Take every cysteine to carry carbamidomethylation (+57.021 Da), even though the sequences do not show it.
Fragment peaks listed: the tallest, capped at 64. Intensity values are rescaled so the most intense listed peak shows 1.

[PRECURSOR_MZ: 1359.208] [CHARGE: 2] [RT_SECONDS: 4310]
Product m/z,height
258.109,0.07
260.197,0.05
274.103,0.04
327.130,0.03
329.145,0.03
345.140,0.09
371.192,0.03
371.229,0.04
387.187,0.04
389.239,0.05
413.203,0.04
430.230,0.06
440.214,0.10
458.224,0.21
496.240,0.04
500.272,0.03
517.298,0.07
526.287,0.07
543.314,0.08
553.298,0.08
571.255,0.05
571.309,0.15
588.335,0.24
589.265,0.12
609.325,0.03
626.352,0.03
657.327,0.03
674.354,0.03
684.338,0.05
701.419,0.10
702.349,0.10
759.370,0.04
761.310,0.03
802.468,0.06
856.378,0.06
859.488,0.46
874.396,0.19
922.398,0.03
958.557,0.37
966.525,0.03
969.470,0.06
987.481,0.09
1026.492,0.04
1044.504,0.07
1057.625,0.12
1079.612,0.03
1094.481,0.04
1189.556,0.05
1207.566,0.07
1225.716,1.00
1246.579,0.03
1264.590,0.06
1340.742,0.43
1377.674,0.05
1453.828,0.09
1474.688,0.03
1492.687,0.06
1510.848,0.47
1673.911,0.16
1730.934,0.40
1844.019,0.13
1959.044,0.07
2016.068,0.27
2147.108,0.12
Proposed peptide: LSGEALMGDLGYGIDPAVVGTIAQEIK
Confidence in the match: 0.99
Matched intensity: 91%; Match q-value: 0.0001; Taxon: Synechocystis sp.; Stretches of unproven order: L1-E4, P16-A17, I26-K27
Fragment matches: 258.11 = internal-QE, 260.20 = y2, 274.10 = internal-SGE, 329.15 = internal-AQE, 345.14 = internal-SGEA, 371.19 = internal-QEI, 371.23 = y3-H2O, 387.19 = b4, 389.24 = y3, 430.23 = a5, 440.21 = b5-H2O, 458.22 = b5, 500.27 = y4-NH3, 517.30 = y4, 543.31 = a6, 553.30 = b6-H2O, 571.31 = b6, 588.34 = y5, 674.35 = a7, 684.34 = b7-H2O, 701.42 = y6, 702.35 = b7, 759.37 = b8, 802.47 = y7, 859.49 = y8, 874.40 = b9, 958.56 = y9, 969.47 = b10-H2O, 987.48 = b10, 1026.49 = b11-H2O, 1044.50 = b11, 1057.63 = y10, 1189.56 = b12-H2O, 1207.57 = b12, 1225.72 = y12, 1246.58 = b13-H2O, 1264.59 = b13, 1340.74 = y13, 1377.67 = b14, 1453.83 = y14, 1474.69 = b15-H2O, 1492.69 = b15, 1510.85 = y15, 1673.91 = y16, 1730.93 = y17, 1844.02 = y18, 1959.04 = y19, 2016.07 = y20, 2147.11 = y21

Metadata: Sample source (organism): Synechocystis sp. PCC 6803 substr. GT-I. Sample details: strain: PCC 6803 substrain GT-I; material: cells; medium: BG-11; setting: turbidostat photobioreactor, artificial day-night light regime, 7% CO2. Proteins were digested with trypsin. The instrument was Q Exactive HF, and the fragmentation method was HCD.